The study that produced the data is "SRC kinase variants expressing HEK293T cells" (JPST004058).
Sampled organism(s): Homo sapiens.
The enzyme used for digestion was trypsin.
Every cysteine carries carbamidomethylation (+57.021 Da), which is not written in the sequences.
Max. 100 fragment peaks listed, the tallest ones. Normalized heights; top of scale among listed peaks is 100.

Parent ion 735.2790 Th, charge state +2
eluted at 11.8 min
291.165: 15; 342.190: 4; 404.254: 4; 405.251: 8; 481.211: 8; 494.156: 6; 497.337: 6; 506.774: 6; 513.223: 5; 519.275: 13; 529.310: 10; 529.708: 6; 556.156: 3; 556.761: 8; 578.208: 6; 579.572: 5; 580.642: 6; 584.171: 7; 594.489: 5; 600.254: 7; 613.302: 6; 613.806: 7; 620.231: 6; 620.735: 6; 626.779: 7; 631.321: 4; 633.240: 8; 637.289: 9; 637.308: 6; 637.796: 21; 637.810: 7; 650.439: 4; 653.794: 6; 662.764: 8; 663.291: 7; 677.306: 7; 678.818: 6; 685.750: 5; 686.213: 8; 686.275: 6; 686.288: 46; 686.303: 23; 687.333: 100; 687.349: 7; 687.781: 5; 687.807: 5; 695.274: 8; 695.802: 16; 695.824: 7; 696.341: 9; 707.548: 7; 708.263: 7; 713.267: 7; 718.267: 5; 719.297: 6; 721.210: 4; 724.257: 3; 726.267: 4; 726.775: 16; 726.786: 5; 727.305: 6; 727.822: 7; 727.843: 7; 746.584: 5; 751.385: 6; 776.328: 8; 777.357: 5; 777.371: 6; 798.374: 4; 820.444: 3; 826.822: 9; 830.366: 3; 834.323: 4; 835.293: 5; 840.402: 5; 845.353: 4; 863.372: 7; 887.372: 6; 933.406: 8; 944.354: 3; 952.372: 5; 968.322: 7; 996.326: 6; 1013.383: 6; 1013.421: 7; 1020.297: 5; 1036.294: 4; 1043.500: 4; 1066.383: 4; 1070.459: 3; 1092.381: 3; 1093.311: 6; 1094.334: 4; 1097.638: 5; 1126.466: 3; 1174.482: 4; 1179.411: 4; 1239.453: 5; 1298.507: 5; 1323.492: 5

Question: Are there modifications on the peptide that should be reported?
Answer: Yes. What should be reported: phosphorylation on S4 and phosphorylation on S5.

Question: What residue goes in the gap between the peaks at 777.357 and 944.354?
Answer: The distance between the peaks is 166.997, which fits the residue mass of serine (S) with phosphorylation, 166.998.

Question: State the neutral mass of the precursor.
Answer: Computed: 1468.543 Da. Method: (m/z − 1.00728) × 2.

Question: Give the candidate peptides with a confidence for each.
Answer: TEKS(ph)S(ph)EEDLSGK
Assignment confidence: 0.95

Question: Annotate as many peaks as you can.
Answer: y3 (291.165); y4 (404.254); y5 (519.275); y10^2+ (620.231); y10^2+ 13C (620.735); precursor-H3PO4^2+ (686.288); b6-H3PO4 (724.257); precursor-H2O^2+ (726.267); y7 (777.357); y8 (944.354); b8-H3PO4 (968.322); y9-H3PO4 (1013.383); y9-NH3 (1094.334); y10 (1239.453)

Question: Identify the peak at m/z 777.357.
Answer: The signal at m/z 777.357 is annotated y7: the last 7 residues (EEDLSGK), charge 1+.

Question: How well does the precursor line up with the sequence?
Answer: Taking 735.2759 as the calculated m/z, the error equals +4.3 ppm.

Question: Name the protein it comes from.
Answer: NK-tumor recognition protein (NKTR, P30414), residues 1058 to 1069.